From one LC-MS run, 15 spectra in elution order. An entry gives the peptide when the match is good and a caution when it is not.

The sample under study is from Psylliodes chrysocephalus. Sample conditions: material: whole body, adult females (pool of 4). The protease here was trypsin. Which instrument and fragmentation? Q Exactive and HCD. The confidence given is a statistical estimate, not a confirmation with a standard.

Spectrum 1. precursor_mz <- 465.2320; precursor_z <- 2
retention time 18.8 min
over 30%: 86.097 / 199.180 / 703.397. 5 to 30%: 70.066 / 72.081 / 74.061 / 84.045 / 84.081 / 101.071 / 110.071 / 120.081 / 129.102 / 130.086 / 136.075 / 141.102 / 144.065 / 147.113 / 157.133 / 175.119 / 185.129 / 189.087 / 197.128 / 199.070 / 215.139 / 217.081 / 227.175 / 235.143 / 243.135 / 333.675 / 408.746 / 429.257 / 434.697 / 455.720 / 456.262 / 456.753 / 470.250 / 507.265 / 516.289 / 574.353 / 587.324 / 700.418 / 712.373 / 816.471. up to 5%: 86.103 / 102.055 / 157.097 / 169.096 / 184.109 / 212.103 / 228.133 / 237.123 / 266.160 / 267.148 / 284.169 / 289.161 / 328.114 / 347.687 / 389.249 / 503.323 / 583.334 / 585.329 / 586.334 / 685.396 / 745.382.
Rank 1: DTEIWHK isolated at M+1 (fairly confident, 85%); else none of these (doubtful, 15%)
Formula: C42H61N11O13
Peak assignments:
74.061 imm T
84.045 imm E-H2O
84.081 imm K-NH3
86.097 imm L/I
102.055 imm E
110.071 imm H
129.102 y1-H2O
130.086 y1-NH3
147.113 y1
189.087 a2
199.070 b2-H2O
217.081 b2
266.160 y2-H2O
267.148 y2-NH3
284.169 y2
328.114 b3-H2O
347.687 y5-H2O++
455.720 prec-H2O++
470.250 y3
583.334 y4
712.373 y5

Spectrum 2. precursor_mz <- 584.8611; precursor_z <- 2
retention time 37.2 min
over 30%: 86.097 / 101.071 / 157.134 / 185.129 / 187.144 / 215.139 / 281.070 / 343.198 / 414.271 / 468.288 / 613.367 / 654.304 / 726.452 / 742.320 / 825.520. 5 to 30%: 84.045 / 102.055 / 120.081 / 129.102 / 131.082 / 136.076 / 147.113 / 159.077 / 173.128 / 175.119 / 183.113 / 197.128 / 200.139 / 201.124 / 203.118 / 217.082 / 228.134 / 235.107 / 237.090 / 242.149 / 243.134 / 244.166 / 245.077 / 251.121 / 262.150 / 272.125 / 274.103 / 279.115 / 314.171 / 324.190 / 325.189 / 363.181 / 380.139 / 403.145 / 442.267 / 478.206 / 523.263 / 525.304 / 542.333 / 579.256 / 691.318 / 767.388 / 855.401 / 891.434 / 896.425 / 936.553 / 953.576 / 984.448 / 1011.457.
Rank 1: TLQVLAQPGLK isolated at M+1 (confident, 99%)
Formula: C53H94N14O15
Peak assignments:
84.045 imm Q-NH3
86.097 imm L/I
101.071 imm Q
129.102 y1-H2O
147.113 y1
187.144 a2
197.128 b2-H2O
215.139 b2
325.189 b3-H2O
343.198 b3
414.271 y4
442.267 b4
525.304 y5-NH3
542.333 y5
613.367 y6
726.452 y7
825.520 y8
936.553 y9-NH3
953.576 y9

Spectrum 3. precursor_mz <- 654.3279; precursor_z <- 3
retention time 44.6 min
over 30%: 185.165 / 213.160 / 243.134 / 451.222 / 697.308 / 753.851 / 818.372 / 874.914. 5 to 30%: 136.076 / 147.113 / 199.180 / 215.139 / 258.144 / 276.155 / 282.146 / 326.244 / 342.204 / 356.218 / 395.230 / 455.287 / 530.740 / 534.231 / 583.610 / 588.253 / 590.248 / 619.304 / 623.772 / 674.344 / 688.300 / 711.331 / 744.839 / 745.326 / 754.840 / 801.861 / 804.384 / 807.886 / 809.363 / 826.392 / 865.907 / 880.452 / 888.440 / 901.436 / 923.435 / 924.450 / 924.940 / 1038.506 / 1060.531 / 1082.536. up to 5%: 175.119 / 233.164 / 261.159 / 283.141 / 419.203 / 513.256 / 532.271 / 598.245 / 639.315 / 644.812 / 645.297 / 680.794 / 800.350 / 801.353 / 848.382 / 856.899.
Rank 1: LVIEIFADHPGQSGGAAEK plus a sodium ion in place of a proton (+21.982 Da), site not determined (fairly confident, 90%)
Peak assignments:
147.113 y1
185.165 a2
213.160 b2
215.139 int. IE-CO
233.164 int. IF-CO
243.134 int. IE
258.144 y2-H2O
261.159 int. IF
276.155 y2
283.141 int. PGQ
326.244 b3
342.204 int. VIE
356.218 int. IEI
451.222 y10++
455.287 b4
532.271 y6
583.610 y17+++
588.253 y12++
619.304 y7
623.772 y13++
688.300 y14-H2O++
697.308 y14++
744.839 y15-H2O++
753.851 y15++
804.384 y9
809.363 y16-H2O++
818.372 y16++
865.907 y17-H2O++
874.914 y17++
901.436 y10
924.450 y18++

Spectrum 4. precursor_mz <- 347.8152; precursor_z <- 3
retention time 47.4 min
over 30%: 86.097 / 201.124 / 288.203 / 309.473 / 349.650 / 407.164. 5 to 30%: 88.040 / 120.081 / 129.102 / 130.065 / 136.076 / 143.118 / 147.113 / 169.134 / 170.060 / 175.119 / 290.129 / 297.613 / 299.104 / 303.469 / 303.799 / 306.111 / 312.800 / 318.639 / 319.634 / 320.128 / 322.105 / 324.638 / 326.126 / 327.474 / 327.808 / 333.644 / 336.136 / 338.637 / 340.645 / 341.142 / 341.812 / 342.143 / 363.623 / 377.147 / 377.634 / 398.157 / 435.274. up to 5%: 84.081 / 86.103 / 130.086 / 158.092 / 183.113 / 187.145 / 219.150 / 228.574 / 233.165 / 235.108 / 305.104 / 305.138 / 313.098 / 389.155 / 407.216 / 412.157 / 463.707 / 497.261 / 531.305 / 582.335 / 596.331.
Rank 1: DIDGWEIR and a calcium ion in place of two protons (+37.947 Da), position not fixed by the fragments (fairly confident, 90%)
Peak assignments:
86.097 imm L/I
88.040 a1
158.092 y1-NH3
175.119 y1
201.124 a2
288.203 y2
309.473 y7+++
340.645 y5-H2O++
341.812 prec-H2O+++
342.143 prec-NH3+++
349.650 y5++
398.157 y6-H2O++
407.164 y6++
463.707 y7++

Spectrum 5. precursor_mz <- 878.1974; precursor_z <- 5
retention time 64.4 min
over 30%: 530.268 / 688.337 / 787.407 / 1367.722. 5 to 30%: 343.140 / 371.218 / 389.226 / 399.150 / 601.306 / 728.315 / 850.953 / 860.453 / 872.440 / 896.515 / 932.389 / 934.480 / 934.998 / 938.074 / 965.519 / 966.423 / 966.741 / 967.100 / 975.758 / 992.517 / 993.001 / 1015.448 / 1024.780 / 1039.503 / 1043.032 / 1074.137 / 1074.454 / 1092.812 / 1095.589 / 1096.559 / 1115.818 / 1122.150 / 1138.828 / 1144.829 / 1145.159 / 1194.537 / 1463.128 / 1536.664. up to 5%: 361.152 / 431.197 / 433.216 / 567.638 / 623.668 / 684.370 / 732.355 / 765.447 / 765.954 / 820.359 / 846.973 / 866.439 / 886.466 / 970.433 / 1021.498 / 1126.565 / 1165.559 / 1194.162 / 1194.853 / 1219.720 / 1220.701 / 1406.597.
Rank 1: IGMEIYEHEYEDEQGNLVHHEDSGLFFGSSFVSAPNGSR isolated at M+3 (fairly confident, 90%)
Formula: C192H275N51O66S
Peak assignments:
431.197 b4
433.216 y4
530.268 y5
601.306 y6
688.337 y7
787.407 y8
934.480 y9
938.074 b24+++
975.758 b25+++
1021.498 y10
1024.780 b26+++
1092.812 b28+++
1165.559 y12
1406.597 b24++
1463.128 b25++
1536.664 b26++

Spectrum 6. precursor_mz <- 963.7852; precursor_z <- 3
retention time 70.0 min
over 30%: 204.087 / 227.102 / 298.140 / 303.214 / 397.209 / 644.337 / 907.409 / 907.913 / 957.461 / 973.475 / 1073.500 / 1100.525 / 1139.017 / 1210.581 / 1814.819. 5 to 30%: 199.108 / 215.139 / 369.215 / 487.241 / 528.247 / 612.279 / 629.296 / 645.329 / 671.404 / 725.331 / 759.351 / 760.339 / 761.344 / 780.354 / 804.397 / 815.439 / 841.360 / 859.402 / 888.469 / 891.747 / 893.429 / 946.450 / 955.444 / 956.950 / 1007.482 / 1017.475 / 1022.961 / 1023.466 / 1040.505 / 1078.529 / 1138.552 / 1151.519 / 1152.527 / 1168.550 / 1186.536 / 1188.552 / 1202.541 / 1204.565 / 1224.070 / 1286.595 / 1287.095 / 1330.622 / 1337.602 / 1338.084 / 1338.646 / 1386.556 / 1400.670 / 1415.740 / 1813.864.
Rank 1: TLPEAVMTMVPEAWQ(+0.98)NDPTMPEDKR isolated at M+2 (leaning, 80%); else TLPEAVMTMVPEAWQN(+0.98)DPTMPEDKR isolated at M+2 (doubtful, 5%)
Peak assignments (top candidate):
215.139 b2
298.140 int. PEA
303.214 y2
397.209 int. PEAV
487.241 y8++
629.296 int. PEAVMT
644.337 y5
759.351 y12++
859.402 y7-NH3
891.747 y23+++
907.913 y15++
957.461 y16++
973.475 y8
1022.961 y17++
1023.466 y17++ iso1
1073.500 y18++
1139.017 y19++
1188.552 y20++
1202.541 y10
1224.070 y21++
1814.819 y15

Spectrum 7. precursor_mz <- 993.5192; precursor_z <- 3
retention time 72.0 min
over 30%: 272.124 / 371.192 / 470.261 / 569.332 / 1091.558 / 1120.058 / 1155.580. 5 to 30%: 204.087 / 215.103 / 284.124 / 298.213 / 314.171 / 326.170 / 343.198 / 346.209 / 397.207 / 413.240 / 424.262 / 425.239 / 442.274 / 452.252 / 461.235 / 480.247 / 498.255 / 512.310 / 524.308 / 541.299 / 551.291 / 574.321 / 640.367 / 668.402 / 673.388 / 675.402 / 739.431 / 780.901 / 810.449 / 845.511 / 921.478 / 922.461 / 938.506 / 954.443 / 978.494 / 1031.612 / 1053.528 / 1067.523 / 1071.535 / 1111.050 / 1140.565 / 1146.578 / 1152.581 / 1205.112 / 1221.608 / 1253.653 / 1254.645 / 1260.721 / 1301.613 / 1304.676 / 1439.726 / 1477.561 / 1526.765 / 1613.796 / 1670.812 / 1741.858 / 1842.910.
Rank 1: GVDVVVVAPGELTAGSSWLSDQHVIDQAK isolated at M+1 (confident, 99%)
Formula: C131H209N35O44
Peak assignments:
215.103 int. VD
272.124 b3
284.124 int. PGE
298.213 int. VVV
314.171 int. VDV
343.198 a4
346.209 y3
371.192 b4
397.207 int. PGEL
413.240 int. VDVV
452.252 b5-H2O
461.235 y4
470.261 b5
498.255 int. PGELT
569.332 b6
574.321 y5
668.402 b7
673.388 y6
739.431 b8
810.449 y7
921.478 y8-NH3
938.506 y8
978.494 y18++
1053.528 y9
1071.535 y20++
1111.050 y21-H2O++
1120.058 y21++
1140.565 y10
1146.578 y22-H2O++
1155.580 y22++
1205.112 y23++
1253.653 y11
1254.645 y24++
1439.726 y12
1526.765 y13
1613.796 y14
1670.812 y15
1741.858 y16
1842.910 y17

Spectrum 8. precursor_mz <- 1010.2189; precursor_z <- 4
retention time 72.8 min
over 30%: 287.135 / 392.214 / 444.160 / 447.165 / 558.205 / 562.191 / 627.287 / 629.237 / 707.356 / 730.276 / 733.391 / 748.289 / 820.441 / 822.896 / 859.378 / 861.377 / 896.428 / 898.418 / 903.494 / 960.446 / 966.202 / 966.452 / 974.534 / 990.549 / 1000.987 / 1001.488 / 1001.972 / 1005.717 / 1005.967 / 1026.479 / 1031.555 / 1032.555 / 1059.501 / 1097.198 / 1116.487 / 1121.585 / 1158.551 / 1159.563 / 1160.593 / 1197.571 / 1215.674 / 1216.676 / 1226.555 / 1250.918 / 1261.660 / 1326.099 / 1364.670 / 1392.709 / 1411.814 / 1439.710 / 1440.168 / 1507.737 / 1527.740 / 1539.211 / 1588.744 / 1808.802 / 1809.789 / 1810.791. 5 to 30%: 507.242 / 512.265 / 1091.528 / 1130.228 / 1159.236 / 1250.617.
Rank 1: TGQC(+57.02)DSVIVGAANLAQHDEFQHMYNEMGLISLDGSTK isolated at M+1 (confident, 98%)
Formula: C170H266N48O60S3
Peak assignments:
287.135 b3
392.214 y4
447.165 b4
507.242 y5
562.191 b5
707.356 y7
730.276 b7-H2O
748.289 b7
820.441 y8
861.377 b8
898.418 y16++
960.446 b9
990.549 y10
1005.717 prec-NH3++++
1005.967 prec-NH3++++ iso1
1026.479 y28+++
1059.501 y29+++
1097.198 y30+++
1121.585 y11
1130.228 y31+++
1159.236 y32+++
1159.563 y32+++ iso1
1197.571 y33+++
1226.555 y21++
1250.617 y12
1250.918 y34+++
1326.099 y23++
1364.670 y13
1439.710 b15-H2O
1527.740 y14
1539.211 y28++
1588.744 y29++

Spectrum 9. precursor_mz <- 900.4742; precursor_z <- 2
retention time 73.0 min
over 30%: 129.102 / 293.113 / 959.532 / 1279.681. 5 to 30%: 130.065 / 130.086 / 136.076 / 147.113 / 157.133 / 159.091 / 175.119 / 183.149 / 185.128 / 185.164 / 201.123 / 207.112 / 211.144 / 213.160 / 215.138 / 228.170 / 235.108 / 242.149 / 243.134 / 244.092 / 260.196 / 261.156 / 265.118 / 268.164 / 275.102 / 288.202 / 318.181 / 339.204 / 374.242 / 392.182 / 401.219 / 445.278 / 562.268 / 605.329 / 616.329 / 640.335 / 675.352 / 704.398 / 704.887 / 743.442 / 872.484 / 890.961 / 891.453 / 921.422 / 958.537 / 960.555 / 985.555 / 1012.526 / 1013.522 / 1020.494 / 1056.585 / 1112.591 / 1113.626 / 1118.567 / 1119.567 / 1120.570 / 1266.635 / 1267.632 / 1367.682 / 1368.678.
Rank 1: EYVKPAVMYIMDVLK isolated at M+1 (fairly confident, 90%)
Formula: C84H135N17O22S2
Peak assignments:
129.102 y1-H2O
130.086 y1-NH3
136.076 imm Y
147.113 y1
260.196 y2
265.118 a2
268.164 int. PAV
275.102 b2-H2O
293.113 b2
392.182 b3
562.268 int. PAVMY
605.329 y5
640.335 y11++
675.352 int. PAVMYI
704.398 y12++
890.961 prec-H2O++
891.453 prec-NH3++
1012.526 y8
1013.522 y8 iso1
1279.681 y11

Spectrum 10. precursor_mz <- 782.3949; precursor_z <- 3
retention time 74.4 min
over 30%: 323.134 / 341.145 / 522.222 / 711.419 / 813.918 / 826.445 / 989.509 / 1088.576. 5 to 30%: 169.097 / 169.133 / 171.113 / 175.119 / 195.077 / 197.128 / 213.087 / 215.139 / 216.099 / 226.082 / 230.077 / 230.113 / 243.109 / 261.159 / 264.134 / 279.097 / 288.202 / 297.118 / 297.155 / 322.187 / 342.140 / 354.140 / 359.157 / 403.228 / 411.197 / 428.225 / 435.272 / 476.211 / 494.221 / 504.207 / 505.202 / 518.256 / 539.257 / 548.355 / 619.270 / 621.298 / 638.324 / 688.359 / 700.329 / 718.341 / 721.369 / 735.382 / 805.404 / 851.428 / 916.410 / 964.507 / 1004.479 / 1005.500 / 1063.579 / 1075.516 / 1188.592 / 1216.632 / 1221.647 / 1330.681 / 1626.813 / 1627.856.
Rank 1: ETQYPVPAQNQVYDYILFR isolated at M+1 (confident, 99%)
Formula: C109H158N26O32
Peak assignments:
169.097 int. PA
169.133 int. PV-CO
175.119 y1
197.128 int. PV
213.087 b2-H2O
230.113 int. TQ
243.109 int. QN
261.159 int. LF
279.097 int. YD
297.155 int. PAQ
322.187 y2
341.145 b3-H2O
359.157 b3
411.197 int. PAQN
435.272 y3
494.221 a4
504.207 b4-H2O
522.222 b4
539.257 int. PAQNQ
548.355 y4
619.270 b5
638.324 int. PAQNQV
700.329 b6-H2O
711.419 y5
718.341 b6
805.404 y13-NH3++
813.918 y13++
826.445 y6
989.509 y7
1088.576 y8
1216.632 y9
1330.681 y10

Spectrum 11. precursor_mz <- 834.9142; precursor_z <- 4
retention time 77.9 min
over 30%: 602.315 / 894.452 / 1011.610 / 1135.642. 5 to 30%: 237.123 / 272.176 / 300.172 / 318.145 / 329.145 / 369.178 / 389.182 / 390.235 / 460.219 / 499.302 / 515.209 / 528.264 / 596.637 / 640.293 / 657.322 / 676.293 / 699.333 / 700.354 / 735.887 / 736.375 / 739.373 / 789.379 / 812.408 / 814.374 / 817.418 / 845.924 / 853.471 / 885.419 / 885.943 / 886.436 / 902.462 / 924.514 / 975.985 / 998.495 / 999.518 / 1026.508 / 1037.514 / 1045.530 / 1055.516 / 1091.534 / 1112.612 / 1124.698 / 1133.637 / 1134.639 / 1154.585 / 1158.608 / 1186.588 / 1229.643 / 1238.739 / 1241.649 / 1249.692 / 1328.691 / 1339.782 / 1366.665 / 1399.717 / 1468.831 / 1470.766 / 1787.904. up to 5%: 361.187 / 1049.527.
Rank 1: WLGEQAEALGVETYPGYAASEILFHPDGSVK isolated at M+2 (confident, 99%)
Formula: C153H224N36O48
Peak assignments:
272.176 a2
300.172 b2
318.145 int. YPG
329.145 int. EQA
361.187 y7-H2O++
389.182 int. PGYA
390.235 y4
460.219 int. PGYAA
596.637 y17+++
602.315 y6
700.354 y13++
735.887 y14++
739.373 y7
814.374 b7
817.418 y15++
845.924 y16++
885.419 b8
885.943 y17-NH3++
886.436 y8
894.452 y17++
975.985 y18++
998.495 b9
999.518 y9
1026.508 y19++
1037.514 b10-H2O
1055.516 b10
1112.612 y10
1154.585 b11
1241.649 y11
1328.691 y12
1366.665 b13-H2O
1399.717 y13
1470.766 y14
1787.904 y17

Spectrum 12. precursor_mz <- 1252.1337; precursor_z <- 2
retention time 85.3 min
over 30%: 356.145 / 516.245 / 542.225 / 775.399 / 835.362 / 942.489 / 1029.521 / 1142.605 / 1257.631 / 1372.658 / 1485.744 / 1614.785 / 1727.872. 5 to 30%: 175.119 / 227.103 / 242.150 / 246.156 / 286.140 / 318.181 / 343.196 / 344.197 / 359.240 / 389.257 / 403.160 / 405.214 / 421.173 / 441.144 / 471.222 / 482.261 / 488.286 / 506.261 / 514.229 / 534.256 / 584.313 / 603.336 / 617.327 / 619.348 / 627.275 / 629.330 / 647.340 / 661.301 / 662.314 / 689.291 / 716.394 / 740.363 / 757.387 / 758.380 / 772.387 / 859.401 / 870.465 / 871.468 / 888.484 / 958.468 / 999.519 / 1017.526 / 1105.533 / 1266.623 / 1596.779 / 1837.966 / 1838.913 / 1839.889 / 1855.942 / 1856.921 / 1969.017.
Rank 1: LGDFTLQIELDDLSPEVEEIAR isolated at M+1 (confident, 99%)
Formula: C110H176N26O40
Peak assignments:
175.119 y1
227.103 int. PE
242.150 int. LQ
246.156 y2
286.140 b3
343.196 int. TLQ
359.240 y3
421.173 int. GDFT
488.286 y4
506.261 a5
516.245 b5-H2O
534.256 b5
617.327 y5
619.348 a6
647.340 b6
716.394 y6
757.387 b7-H2O
775.399 b7
870.465 b8-H2O
871.468 b8-H2O iso1
888.484 b8
942.489 y8
999.519 b9-H2O
1017.526 b9
1029.521 y9
1142.605 y10
1257.631 y11
1372.658 y12
1485.744 y13
1596.779 y14-H2O
1614.785 y14
1727.872 y15
1838.913 y16-NH3
1855.942 y16
1969.017 y17

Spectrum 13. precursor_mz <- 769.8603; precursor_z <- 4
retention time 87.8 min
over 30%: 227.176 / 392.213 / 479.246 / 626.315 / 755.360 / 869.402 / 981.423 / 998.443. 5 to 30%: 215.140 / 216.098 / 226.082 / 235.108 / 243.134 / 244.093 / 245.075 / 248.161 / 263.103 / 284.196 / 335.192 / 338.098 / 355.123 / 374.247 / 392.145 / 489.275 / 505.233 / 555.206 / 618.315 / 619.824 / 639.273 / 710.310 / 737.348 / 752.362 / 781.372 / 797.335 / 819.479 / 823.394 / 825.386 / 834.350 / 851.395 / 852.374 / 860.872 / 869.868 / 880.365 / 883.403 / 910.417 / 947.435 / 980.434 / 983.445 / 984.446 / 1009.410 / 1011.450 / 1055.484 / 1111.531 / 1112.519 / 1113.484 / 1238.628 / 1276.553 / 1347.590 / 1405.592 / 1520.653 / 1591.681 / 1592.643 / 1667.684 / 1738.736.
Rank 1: LIFDEYETMIGHSIEDAIENEFSGSTK isolated at M+1 (confident, 99%)
Formula: C135H203N31O49S
Peak assignments:
215.140 int. IE-CO
216.098 int. EN-CO
226.082 int. EN-H2O
227.176 b2
235.108 int. FS
243.134 int. IE
244.093 int. EN
245.075 int. DE
248.161 y2
263.103 int. FD
335.192 y3
374.247 b3
392.145 int. FDE
392.213 y4
479.246 y5
489.275 b4
505.233 int. IFDE
555.206 int. FDEY
618.315 b5
626.315 y6
737.348 y7-H2O
755.360 y7
781.372 b6
825.386 b14++
851.395 y8-H2O
852.374 y8-NH3
869.402 y8
910.417 b7
947.435 b16++
980.434 y9-H2O
981.423 y9-NH3
998.443 y9
1111.531 y10

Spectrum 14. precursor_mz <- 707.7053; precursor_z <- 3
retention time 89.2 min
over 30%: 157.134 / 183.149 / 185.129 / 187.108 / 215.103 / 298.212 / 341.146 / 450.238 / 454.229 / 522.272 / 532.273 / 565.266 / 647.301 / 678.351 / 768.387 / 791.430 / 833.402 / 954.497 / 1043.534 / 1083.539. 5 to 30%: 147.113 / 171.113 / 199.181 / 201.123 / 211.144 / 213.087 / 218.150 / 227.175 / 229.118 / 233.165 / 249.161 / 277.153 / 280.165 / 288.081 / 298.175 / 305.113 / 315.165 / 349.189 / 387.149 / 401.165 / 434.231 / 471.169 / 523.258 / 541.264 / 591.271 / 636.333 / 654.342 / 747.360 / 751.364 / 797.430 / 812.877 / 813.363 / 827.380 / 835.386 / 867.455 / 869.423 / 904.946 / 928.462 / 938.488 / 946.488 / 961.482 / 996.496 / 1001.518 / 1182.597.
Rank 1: GIPDQLSLNVEYILDTMAK isolated at M+1 (confident, 99%)
Formula: C94H154N22O31S
Peak assignments:
147.113 y1
171.113 b2
201.123 y2-NH3
218.150 y2
315.165 int. SLN
341.146 int. PDQ
349.189 y3
450.238 y4
454.229 int. IPDQ
541.264 int. PDQLS
565.266 y5
654.342 int. PDQLSL
678.351 y6
791.430 y7
938.488 b9
954.497 y8
1083.539 y9
1182.597 y10

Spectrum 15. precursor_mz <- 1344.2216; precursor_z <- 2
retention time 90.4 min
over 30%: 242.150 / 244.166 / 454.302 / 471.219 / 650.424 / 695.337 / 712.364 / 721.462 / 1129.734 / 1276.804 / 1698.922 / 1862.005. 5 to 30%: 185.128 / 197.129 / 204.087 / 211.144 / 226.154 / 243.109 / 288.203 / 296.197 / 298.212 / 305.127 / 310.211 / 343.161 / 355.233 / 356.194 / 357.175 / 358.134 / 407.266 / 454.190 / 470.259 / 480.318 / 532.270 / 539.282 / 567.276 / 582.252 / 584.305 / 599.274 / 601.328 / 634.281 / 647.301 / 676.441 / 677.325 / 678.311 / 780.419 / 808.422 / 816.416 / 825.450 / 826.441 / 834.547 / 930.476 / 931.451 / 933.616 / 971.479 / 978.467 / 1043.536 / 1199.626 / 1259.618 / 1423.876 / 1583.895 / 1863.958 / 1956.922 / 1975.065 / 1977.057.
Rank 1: LQIDNQLYDC(+57.02)FFPVVLAPVPLPK isolated at M+1 (confident, 99%)
Formula: C128H196N28O33S
Peak assignments:
185.128 int. LA
197.129 int. PV
211.144 int. PL
226.154 y2-H2O
242.150 b2
243.109 int. NQ
244.166 y2
296.197 int. PVV
310.211 int. VPL
343.161 int. IDN
355.233 b3
356.194 int. NQL
357.175 int. QID
358.134 int. DNQ
407.266 int. PVPL
454.302 y4
470.259 b4
471.219 int. QIDN
480.318 int. PVVLA
567.276 b5-NH3
584.305 b5
650.424 y6
695.337 b6-NH3
712.364 b6
721.462 y7
808.422 b7-NH3
825.450 b7
834.547 y8
933.616 y9
971.479 b8-NH3
1129.734 y11
1276.804 y12
1423.876 y13
1583.895 y14
1698.922 y15
1862.005 y16
1975.065 y17